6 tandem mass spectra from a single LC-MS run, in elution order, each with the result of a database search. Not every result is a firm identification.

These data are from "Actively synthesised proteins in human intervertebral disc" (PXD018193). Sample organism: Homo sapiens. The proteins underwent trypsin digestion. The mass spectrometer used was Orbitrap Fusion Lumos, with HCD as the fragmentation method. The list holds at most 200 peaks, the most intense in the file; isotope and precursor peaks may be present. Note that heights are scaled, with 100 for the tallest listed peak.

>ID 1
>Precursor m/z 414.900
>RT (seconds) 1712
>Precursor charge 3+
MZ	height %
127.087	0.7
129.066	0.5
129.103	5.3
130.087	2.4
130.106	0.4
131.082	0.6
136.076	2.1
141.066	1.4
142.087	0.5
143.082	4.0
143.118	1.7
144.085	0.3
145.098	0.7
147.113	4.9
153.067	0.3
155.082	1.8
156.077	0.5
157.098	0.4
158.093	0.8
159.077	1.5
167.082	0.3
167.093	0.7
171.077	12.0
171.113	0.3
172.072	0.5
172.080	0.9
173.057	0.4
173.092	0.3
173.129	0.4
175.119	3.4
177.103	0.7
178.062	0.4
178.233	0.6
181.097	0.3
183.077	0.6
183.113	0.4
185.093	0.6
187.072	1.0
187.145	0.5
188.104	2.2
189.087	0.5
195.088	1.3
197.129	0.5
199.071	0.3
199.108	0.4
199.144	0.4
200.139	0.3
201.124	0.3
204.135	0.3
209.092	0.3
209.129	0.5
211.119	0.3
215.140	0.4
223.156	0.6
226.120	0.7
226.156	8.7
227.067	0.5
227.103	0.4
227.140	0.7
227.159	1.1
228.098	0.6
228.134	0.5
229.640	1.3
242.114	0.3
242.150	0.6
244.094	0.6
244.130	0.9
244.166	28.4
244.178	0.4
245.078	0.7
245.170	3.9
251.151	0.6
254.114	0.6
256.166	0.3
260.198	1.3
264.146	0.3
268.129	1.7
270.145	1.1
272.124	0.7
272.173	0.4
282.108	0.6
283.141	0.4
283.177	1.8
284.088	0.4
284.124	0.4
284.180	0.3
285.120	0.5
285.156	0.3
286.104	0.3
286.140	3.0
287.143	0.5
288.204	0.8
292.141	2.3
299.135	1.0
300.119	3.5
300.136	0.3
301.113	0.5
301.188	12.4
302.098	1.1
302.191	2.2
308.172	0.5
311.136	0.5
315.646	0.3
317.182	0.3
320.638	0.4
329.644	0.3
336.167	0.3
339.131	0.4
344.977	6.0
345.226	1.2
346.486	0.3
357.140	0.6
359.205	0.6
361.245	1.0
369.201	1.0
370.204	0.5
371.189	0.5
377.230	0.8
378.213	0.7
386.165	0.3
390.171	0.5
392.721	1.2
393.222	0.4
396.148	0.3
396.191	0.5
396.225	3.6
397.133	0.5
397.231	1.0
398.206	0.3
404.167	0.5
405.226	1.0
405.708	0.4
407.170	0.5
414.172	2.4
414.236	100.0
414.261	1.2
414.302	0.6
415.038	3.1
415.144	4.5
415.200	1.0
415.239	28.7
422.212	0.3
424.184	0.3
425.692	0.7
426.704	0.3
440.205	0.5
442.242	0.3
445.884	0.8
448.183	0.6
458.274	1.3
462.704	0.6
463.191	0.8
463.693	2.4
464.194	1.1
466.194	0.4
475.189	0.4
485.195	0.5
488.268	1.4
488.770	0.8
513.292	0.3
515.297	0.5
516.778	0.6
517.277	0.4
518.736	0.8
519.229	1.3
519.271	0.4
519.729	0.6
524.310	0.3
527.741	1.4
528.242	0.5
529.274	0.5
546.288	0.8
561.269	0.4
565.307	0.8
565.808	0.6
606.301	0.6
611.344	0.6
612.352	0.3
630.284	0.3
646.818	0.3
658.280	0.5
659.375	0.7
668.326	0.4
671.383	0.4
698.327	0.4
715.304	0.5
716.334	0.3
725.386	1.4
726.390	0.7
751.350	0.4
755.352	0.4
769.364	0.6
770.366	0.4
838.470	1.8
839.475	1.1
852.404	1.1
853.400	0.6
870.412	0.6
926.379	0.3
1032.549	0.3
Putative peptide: IPGHLNSYTIK
ID confidence: good, 90%
Other contenders: none
Elemental formula: C57H91N15O16
Bonds covered: 10 of 10
Taxon: Homo sapiens
Neutral mass: 1241.678 Da
Stretches of unproven order: none
Annotation: y_1-H2O+ = 129.103, y_1+ = 147.113, y_1-NH3+ = 130.087, imm(Y) = 136.076, y_7+ = 838.470, y_6+ = 725.386, y_8++ = 488.268, y_2+ = 260.198, y_7+ M+1 = 839.475, y_3+ = 361.245, b_4+ = 405.226, y_8++ M+1 = 488.770, y_10++ = 565.307, a_4+ = 377.230, y_6+ M+1 = 726.390, y_5+ = 611.344, y_9++ = 516.778, y_10++ M+1 = 565.808, y_9++ M+1 = 517.277, y_1-H2O+ M+1 = 130.106, y_9+ = 1032.549, y_5+ M+1 = 612.352, y_4+ = 524.310

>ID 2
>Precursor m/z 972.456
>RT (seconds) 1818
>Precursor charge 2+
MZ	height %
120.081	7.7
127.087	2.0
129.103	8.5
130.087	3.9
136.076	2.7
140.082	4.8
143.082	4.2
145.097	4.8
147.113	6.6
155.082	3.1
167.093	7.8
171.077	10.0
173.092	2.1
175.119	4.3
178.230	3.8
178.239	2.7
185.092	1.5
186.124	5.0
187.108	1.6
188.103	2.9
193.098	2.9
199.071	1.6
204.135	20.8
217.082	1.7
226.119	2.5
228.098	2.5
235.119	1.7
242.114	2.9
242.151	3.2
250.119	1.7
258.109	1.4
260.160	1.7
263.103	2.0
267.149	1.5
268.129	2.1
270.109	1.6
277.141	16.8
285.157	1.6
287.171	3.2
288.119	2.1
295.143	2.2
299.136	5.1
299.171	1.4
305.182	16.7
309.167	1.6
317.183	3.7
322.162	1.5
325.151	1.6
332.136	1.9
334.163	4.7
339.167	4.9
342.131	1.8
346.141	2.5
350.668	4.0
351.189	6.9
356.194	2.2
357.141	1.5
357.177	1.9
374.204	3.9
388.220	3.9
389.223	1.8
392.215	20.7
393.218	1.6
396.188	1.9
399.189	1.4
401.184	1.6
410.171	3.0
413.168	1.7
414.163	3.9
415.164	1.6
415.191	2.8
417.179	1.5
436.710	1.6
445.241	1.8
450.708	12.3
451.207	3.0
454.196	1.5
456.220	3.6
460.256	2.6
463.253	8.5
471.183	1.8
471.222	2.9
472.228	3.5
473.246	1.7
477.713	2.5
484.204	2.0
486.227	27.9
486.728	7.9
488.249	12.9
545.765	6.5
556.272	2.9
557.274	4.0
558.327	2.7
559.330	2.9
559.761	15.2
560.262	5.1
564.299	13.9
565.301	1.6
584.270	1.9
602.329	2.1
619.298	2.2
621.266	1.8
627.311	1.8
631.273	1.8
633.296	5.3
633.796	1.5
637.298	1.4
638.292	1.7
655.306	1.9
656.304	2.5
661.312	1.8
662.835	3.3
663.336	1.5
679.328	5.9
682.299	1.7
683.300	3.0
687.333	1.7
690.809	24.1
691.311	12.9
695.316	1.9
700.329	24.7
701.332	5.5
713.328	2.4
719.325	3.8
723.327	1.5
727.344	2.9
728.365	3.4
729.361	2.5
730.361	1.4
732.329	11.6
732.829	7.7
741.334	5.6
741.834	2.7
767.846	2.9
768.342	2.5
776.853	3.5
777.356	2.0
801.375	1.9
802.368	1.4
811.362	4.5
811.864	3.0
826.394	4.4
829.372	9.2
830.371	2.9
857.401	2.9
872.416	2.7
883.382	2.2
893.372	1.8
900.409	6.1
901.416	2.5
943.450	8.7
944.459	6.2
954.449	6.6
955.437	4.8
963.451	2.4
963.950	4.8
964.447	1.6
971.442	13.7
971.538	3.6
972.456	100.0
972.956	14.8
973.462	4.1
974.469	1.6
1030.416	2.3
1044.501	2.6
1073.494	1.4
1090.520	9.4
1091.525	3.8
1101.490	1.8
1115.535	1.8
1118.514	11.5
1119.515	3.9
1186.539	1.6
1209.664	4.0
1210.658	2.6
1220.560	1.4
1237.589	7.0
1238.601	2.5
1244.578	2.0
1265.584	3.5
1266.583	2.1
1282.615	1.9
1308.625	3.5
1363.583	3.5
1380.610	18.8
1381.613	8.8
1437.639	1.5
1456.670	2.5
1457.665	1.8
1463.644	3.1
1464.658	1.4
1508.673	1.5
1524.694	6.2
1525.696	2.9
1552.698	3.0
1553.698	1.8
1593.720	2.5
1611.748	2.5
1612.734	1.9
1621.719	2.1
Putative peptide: [+57.0215]-HRHPDEAAFFDTASTGK
ID confidence: tentative, 45%
Other contenders: H[+57.0215]RHPDEAAFFDTASTGK [speculative, 25%]; other [speculative, 30%]
Same sequence; the site is what is uncertain.
Neutral mass: 1942.897 Da
Annotation under the best match: prec++ = 972.456, b_8++ = 486.227, b_5+ = 700.329, b_11++ = 690.809, y_2+ = 204.135, y_4+ = 392.215, b_11+ = 1380.610, y_3+ = 305.182, b_9++ = 559.761, prec++ M+1 = 972.956, y_6+ = 564.299, b_3+ = 488.249, b_11++ M+1 = 691.311, b_12-H2O++ = 732.329, b_9+ = 1118.514, a_9+ = 1090.520, b_6+ = 829.372, b_11+ M+1 = 1381.613, y_5+ = 463.253, y_1-H2O+ = 129.103, b_8++ M+1 = 486.728, a_1+ = 167.093, b_12-H2O++ M+1 = 732.829, imm(F) = 120.081, a_10+ = 1237.589, b_2+ = 351.189, y_1+ = 147.113, a_13+ = 1524.694, b_7+ = 900.409, y_7+ = 679.328, b_12++ = 741.334, b_5+ M+1 = 701.332, b_10++ = 633.296, b_9++ M+1 = 560.262, y_2-H2O+ = 186.124, internal TA-CO = 145.097, prec-NH3++ = 963.950, b_2-NH3+ = 334.163, b_6-H2O+ = 811.362, y_8+ = 826.394, internal AA = 143.082, prec++ M+2 = 973.462, y_4-H2O+ = 374.204, b_9+ M+1 = 1119.515, y_1-NH3+ = 130.087, a_9+ M+1 = 1091.525, b_10+ = 1265.584, b_11-NH3+ = 1363.583, b_13++ = 776.853, y_3-H2O+ = 287.171, b_12-H2O+ = 1463.644, internal TA-H2O = 155.082, b_5-NH3+ = 683.300, internal FFD = 410.171, b_13+ = 1552.698, b_6+ M+1 = 830.371, b_13-H2O++ = 767.846, b_3-NH3+ = 471.222, a_13+ M+1 = 1525.696, a_7+ = 872.416, b_12++ M+1 = 741.834, a_3+ = 460.256, y_10+ = 1044.501, a_10+ M+1 = 1238.601, y_14+ = 1456.670, b_8-NH3++ = 477.713, y_15+ = 1593.720, b_13-H2O++ M+1 = 768.342, b_7+ M+1 = 901.416, prec-H2O++ = 963.451, internal FF = 295.143, b_7-NH3+ = 883.382, internal TA = 173.092, b_10+ M+1 = 1266.583, b_14-H2O+ = 1621.719, internal DTA = 288.119, b_13++ M+1 = 777.356, internal PDEAA = 484.204, y_12+ = 1244.578, internal FD = 263.103, a_6+ = 801.375, b_13+ M+1 = 1553.698, internal PDEAAF = 631.273, y_11+ = 1115.535, internal PDE = 342.131, y_14+ M+1 = 1457.665, y_5-H2O+ = 445.241, b_9-NH3+ = 1101.490, y_7-H2O+ = 661.312, b_11-NH3++ = 682.299, internal PDEA = 413.168, internal HP = 235.119, internal DT = 217.082, y_2-NH3+ = 187.108, prec-NH3++ M+1 = 964.447, internal DT-H2O = 199.071, y_6+ M+1 = 565.301, y_4+ M+1 = 393.218, internal DTA-H2O = 270.109, internal FF-CO = 267.149, b_10++ M+1 = 633.796, b_12-H2O+ M+1 = 1464.658

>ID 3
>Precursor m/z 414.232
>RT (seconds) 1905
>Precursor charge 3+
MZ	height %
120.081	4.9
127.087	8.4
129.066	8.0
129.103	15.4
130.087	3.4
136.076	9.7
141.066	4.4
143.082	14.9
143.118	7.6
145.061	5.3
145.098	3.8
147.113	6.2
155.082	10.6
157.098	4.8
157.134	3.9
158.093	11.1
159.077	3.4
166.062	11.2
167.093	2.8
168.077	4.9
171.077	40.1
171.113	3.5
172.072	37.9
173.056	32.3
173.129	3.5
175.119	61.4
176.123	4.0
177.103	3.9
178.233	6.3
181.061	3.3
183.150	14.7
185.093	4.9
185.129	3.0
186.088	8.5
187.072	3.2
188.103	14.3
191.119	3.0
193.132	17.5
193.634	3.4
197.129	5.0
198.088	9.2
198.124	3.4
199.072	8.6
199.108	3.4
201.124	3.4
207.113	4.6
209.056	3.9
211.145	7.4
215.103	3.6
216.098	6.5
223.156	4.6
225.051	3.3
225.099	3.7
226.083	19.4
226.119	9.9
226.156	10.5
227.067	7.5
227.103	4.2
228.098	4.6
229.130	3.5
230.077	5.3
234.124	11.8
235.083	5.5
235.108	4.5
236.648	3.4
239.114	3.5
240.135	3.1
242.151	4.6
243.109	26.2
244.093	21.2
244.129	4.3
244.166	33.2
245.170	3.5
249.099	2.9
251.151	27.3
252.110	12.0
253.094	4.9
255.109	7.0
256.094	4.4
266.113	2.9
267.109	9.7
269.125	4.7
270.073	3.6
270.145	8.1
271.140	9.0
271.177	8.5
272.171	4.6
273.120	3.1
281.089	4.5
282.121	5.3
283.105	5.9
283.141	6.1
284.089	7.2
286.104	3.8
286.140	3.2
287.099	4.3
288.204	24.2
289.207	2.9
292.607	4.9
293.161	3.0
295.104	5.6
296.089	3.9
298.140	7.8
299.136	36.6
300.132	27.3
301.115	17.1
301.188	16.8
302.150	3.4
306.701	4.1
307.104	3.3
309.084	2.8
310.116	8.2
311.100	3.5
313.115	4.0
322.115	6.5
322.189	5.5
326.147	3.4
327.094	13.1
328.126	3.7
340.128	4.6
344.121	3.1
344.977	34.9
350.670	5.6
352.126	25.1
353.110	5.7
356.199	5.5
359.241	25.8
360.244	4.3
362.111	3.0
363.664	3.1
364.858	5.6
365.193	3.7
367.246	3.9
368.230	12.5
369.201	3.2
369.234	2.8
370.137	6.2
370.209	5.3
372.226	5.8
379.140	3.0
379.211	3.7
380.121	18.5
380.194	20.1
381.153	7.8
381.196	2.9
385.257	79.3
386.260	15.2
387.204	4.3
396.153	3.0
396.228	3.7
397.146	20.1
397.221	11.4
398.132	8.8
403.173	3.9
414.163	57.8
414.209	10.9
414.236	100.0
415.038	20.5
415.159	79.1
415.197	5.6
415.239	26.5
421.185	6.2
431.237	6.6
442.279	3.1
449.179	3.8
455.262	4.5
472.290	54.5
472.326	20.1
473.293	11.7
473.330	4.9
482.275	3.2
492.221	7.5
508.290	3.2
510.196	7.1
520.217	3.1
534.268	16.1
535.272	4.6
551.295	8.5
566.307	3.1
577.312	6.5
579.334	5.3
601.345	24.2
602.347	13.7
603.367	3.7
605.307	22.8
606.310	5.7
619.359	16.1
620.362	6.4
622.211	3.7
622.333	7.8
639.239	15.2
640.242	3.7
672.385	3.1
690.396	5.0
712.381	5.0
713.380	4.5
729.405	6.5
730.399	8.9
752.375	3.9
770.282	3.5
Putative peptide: IHEK[+43.0058]AFSPLR
ID confidence: good, 90%
Other contenders: none
Elemental formula: C56H89N17O15
Bonds covered: 8 of 9
Taxon: Homo sapiens
Neutral mass: 1239.674 Da
Stretches of unproven order: I1-H2
Annotation: y_3+ = 385.257, y_1+ = 175.119, y_4+ = 472.290, b_2+ = 251.151, y_5-H2O+ = 601.345, y_2+ = 288.204, b_5-NH3+ = 605.307, b_3+ = 380.194, y_3++ = 193.132, y_5+ = 619.359, b_4-NH3+ = 534.268, y_3+ M+1 = 386.260, y_5-H2O+ M+1 = 602.347, y_3-NH3+ = 368.230, y_4+ M+1 = 473.293, y_1-NH3+ = 158.093, b_4+ = 551.295, y_2-NH3+ = 271.177, b_5+ = 622.333, y_5+ M+1 = 620.362, b_5-NH3+ M+1 = 606.310, y_6+ = 690.396, imm(F) = 120.081, b_4-NH3+ M+1 = 535.272, a_2+ = 223.156, y_4-NH3+ = 455.262, y_1+ M+1 = 176.123, b_6-NH3+ = 752.375, y_3-H2O+ = 367.246, y_3++ M+1 = 193.634, y_4++ = 236.648, y_6-H2O+ = 672.385, y_2+ M+1 = 289.207, b_3+ M+1 = 381.196, y_3-NH3+ M+1 = 369.234

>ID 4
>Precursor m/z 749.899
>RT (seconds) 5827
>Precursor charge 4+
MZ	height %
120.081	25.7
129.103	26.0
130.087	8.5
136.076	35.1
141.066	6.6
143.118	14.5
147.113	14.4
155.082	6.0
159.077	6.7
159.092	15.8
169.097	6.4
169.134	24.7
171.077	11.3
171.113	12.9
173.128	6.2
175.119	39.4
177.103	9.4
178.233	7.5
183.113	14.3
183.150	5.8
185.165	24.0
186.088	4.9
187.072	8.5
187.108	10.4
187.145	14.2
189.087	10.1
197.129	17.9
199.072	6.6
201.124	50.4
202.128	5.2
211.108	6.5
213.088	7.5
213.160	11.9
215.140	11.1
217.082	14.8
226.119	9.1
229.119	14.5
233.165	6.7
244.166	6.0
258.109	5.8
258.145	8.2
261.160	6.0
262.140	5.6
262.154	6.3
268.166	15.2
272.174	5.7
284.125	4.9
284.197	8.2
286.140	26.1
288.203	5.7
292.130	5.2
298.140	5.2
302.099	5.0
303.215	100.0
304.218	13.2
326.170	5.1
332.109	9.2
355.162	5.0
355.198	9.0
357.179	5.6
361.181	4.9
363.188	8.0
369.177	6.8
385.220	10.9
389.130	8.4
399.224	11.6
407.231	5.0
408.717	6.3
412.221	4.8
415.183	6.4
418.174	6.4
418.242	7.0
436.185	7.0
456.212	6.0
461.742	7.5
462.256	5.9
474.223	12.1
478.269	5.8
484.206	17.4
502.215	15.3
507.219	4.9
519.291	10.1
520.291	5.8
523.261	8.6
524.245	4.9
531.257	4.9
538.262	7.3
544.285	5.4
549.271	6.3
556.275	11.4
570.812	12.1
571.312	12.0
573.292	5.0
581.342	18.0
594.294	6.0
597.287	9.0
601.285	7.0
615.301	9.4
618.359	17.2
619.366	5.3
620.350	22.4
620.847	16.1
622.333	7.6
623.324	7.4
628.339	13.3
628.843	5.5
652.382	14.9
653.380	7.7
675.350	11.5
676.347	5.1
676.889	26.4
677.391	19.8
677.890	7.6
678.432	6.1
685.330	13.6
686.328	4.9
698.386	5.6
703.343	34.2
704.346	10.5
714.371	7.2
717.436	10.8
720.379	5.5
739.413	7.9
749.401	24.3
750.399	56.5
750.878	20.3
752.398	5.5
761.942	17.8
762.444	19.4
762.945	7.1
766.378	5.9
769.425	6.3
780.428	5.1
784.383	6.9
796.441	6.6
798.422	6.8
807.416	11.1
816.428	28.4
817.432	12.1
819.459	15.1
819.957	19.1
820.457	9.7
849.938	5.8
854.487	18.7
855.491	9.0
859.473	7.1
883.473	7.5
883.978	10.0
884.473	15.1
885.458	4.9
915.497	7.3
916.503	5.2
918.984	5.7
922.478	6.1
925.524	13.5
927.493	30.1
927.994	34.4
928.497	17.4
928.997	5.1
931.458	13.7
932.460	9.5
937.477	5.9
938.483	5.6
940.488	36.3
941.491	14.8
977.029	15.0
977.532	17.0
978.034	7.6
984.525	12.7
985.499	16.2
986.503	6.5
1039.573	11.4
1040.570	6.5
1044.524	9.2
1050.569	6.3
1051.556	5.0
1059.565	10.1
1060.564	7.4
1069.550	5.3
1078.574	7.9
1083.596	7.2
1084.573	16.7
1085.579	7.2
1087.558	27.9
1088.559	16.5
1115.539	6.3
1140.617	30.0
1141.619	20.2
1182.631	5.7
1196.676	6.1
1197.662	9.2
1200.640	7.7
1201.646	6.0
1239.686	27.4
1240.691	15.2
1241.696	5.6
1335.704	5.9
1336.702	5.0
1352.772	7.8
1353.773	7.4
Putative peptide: none found
Neutral mass: 2995.567 Da

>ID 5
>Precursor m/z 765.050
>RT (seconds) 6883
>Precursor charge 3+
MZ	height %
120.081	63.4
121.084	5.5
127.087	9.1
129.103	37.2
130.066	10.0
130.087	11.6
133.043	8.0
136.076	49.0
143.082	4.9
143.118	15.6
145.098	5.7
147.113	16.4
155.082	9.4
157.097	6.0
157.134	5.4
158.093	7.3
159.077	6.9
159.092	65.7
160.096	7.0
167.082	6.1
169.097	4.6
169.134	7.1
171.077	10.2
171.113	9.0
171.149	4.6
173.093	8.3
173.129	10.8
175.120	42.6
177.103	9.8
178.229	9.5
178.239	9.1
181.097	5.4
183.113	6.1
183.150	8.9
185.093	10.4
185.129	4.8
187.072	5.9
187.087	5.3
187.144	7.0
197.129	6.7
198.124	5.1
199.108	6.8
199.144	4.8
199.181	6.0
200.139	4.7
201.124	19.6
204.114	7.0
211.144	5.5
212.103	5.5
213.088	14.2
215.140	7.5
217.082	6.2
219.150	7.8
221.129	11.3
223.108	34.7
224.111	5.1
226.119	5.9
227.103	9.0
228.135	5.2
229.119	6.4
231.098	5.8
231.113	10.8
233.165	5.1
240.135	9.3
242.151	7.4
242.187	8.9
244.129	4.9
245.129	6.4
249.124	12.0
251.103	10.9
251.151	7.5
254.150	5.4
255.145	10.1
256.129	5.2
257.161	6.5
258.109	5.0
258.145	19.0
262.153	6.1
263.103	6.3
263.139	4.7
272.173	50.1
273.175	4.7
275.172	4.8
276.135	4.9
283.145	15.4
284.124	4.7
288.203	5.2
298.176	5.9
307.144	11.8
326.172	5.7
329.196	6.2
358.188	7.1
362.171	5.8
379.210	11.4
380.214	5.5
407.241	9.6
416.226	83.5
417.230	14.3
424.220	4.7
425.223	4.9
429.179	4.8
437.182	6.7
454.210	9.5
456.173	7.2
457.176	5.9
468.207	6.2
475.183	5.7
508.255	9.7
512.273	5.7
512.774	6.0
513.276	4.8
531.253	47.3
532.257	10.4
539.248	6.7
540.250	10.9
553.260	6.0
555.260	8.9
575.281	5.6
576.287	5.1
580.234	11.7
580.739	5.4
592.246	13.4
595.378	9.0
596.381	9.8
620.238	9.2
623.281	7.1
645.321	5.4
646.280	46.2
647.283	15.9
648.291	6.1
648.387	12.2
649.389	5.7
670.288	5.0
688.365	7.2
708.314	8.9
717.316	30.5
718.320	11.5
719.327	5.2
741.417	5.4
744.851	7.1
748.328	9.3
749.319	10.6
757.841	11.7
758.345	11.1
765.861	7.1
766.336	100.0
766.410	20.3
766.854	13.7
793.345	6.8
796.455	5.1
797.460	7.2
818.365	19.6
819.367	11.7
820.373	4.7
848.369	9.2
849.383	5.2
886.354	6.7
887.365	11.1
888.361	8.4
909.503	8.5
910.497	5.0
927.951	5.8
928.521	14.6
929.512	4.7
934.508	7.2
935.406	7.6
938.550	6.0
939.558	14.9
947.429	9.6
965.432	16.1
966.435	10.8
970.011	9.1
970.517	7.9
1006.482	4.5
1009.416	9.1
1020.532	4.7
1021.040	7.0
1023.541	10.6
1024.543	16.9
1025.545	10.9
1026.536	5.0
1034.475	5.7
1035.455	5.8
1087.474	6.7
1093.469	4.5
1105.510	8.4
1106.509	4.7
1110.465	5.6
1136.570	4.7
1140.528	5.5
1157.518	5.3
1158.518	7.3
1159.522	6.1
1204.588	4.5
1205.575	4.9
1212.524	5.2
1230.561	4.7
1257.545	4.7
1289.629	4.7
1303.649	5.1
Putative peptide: [+57.0215]-VIHLQFNNIASITDDTFC[+57.0215]K
ID confidence: tentative, 50%
Other contenders: VIH[+57.0215]LQFNNIASITDDTFC[+57.0215]K [speculative, 20%]; other [speculative, 30%]
Same sequence; the site is what is uncertain.
Neutral mass: 2292.128 Da
Annotation under the best match: imm(F) = 120.081, a_1+ = 129.103, y_1+ = 147.113, b_5+ = 648.387, y_2+ = 307.144, y_1-NH3+ = 130.087, b_8+ = 1023.541, b_3+ = 407.241, y_3+ = 454.210, y_4+ = 555.260, a_2+ = 242.187, b_7+ = 909.503, imm(C(cam)) = 133.043, y_10+ M+1 = 1158.518, y_3-NH3+ = 437.182, y_7+ = 886.354, y_10+ M+2 = 1159.522, b_1+ = 157.097, b_8++ M+1 = 512.774, b_5+ M+1 = 649.389, b_8++ = 512.273, imm(F) M+1 = 121.084, y_10+ = 1157.518, y_5+ = 670.288, b_8++ M+2 = 513.276

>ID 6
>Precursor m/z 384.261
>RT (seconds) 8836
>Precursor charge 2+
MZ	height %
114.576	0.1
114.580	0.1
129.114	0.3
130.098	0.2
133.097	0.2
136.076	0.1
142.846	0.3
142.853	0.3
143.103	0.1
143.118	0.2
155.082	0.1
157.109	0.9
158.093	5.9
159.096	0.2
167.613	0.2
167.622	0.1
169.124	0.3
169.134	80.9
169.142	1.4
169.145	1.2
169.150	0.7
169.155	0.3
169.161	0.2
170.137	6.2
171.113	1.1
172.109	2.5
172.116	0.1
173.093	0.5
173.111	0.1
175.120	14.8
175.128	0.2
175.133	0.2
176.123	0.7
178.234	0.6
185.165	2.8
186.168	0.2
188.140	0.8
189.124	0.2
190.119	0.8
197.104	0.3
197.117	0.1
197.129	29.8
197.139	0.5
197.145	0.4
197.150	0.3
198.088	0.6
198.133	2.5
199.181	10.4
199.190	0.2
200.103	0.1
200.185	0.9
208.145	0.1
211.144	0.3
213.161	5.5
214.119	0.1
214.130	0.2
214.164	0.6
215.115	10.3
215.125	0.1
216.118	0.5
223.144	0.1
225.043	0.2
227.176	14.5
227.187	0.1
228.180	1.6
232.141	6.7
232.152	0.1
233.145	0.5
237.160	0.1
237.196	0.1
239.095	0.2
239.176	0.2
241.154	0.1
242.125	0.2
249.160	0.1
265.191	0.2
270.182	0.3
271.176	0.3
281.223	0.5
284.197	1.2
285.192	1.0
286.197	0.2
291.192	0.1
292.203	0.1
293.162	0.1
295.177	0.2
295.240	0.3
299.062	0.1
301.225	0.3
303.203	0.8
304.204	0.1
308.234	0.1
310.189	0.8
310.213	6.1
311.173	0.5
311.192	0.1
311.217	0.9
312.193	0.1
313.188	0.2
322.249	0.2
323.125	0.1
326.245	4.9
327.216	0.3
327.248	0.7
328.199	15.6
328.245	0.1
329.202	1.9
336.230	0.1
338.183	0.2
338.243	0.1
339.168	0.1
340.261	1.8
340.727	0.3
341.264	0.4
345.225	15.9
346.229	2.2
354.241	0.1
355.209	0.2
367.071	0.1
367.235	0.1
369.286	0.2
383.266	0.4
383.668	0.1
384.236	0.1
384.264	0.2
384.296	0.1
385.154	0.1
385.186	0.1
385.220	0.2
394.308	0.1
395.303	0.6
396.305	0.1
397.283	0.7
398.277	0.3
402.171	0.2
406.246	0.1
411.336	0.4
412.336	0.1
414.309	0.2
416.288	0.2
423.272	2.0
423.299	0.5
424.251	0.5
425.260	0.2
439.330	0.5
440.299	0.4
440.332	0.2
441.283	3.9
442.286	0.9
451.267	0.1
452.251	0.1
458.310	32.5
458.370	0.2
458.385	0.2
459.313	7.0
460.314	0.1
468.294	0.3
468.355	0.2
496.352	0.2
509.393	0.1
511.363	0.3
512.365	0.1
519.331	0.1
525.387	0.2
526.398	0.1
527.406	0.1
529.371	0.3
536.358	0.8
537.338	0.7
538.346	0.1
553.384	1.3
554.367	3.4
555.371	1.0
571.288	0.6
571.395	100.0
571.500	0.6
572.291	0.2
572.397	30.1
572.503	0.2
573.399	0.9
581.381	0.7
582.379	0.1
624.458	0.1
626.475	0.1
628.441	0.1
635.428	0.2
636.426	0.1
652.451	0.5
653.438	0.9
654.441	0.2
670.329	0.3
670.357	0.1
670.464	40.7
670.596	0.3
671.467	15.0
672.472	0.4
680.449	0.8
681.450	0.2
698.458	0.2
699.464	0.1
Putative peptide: PVLLLGR
ID confidence: firm, 99%
Other contenders: none
Elemental formula: C36H66N10O8
Bonds covered: 6 of 6
Neutral mass: 766.507 Da
Stretches of unproven order: none
Annotation: y_5+ = 571.395, a_2+ = 169.134, y_6+ = 670.464, y_4+ = 458.310, y_5+ M+1 = 572.397, b_2+ = 197.129, y_3+ = 345.225, y_3-NH3+ = 328.199, y_6+ M+1 = 671.467, y_1+ = 175.120, internal LL = 227.176, internal LL-CO = 199.181, y_2-NH3+ = 215.115, y_4+ M+1 = 459.313, y_2+ = 232.141, b_3+ = 310.213, y_1-NH3+ = 158.093, internal VL = 213.161, internal VLL = 326.245, y_4-NH3+ = 441.283, y_5-NH3+ = 554.367, internal VL-CO = 185.165, y_3+ M+1 = 346.229, y_3-NH3+ M+1 = 329.202, internal LLL = 340.261, internal LL M+1 = 228.180, internal LLG = 284.197, internal LG = 171.113, y_5-NH3+ M+1 = 555.371, b_3+ M+1 = 311.217, y_5+ M+2 = 573.399, y_4-NH3+ M+1 = 442.286, y_1-H2O+ = 157.109, internal LL-CO M+1 = 200.185, y_6-NH3+ = 653.438, internal LLLG = 397.283, internal VLL M+1 = 327.248, y_1+ M+1 = 176.123, internal VL M+1 = 214.164, a_4+ = 395.303, y_2-NH3+ M+1 = 216.118, b_4+ = 423.299, y_2+ M+1 = 233.145, internal VLLL = 439.330, y_4-H2O+ = 440.299, y_6+ M+2 = 672.472, internal LLL M+1 = 341.264, imm(R) = 129.114, y_3-H2O+ = 327.216, internal LG-CO = 143.118, y_6-NH3+ M+1 = 654.441, prec++ = 384.264, y_2-H2O+ = 214.130, internal VL-CO M+1 = 186.168, y_1-NH3+ M+1 = 159.096, internal VLLL M+1 = 440.332, a_4+ M+1 = 396.305, y_4+ M+2 = 460.314, internal LG M+1 = 172.116, b_3-H2O+ = 292.203